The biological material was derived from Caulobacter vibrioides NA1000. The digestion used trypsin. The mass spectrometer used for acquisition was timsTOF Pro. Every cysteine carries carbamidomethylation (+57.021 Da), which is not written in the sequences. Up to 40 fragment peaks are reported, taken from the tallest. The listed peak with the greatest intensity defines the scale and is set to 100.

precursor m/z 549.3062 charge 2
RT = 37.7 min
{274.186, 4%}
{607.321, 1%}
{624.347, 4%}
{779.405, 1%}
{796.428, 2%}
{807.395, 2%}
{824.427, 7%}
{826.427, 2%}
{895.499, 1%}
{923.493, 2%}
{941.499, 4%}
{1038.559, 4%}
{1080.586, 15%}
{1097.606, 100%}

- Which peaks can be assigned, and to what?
  274.186 y2 | 941.499 y8 | 624.347 b5 | 824.427 b7 | 923.493 b8 | 826.427 y7-H2O | 607.321 b5-NH3 | 807.395 b7-NH3 | 796.428 a7 | 895.499 a8 | 1097.606 precursor

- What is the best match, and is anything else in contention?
  RPQIEAEVR, 99%

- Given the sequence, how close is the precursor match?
  theoretical_mz=549.3067; error=-1.0 ppm.

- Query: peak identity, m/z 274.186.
  At m/z 274.186: y2, corresponding to the last 2 residues (VR), charge 1+.